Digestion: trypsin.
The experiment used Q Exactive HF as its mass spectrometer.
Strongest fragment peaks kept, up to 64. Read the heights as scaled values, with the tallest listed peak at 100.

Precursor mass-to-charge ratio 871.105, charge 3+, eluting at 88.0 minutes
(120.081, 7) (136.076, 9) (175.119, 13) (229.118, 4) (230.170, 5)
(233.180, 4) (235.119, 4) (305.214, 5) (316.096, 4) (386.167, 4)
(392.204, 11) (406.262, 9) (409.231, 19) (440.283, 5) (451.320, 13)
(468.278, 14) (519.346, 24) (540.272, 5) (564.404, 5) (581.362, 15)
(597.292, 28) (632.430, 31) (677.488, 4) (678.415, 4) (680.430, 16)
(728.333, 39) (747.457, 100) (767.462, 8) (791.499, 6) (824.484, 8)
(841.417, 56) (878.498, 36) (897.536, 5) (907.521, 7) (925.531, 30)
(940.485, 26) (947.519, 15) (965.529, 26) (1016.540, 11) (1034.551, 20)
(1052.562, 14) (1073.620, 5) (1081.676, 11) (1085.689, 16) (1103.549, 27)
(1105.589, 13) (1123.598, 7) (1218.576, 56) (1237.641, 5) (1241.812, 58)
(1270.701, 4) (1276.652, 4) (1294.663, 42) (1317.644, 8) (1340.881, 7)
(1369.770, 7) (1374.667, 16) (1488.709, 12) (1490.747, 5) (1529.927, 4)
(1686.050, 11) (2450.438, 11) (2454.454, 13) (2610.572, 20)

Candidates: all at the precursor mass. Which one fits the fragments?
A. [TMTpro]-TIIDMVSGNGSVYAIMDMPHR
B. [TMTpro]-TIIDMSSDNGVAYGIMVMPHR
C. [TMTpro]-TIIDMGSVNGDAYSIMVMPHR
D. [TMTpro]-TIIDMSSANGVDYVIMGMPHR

Chosen: D ([TMTpro]-TIIDMSSANGVDYVIMGMPHR). Matches among the b and y ions: 8 for A, 12 for B, 8 for C and 22 for D.

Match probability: 99%
Marked peaks: {"136.08": "Imm-Y", "175.12": "y1", "229.12": "internal ID", "235.12": "internal PH", "305.21": "tag ion", "386.17": "internal NGVD", "392.20": "y3-17", "406.26": "b1", "409.23": "y3", "519.35": "b2", "540.27": "y4", "597.29": "y5", "632.43": "b3", "728.33": "y6", "747.46": "b4", "841.42": "y7", "878.50": "b5", "940.49": "y8", "947.52": "b6-18", "965.53": "b6", "1034.55": "b7-18", "1052.56": "b7", "1103.55": "y9", "1105.59": "b8-18", "1123.60": "b8", "1218.58": "y10", "1237.64": "b9", "1276.65": "b10-18", "1294.66": "b10", "1317.64": "y11", "1374.67": "y12", "1488.71": "y13", "1490.75": "b12-18"}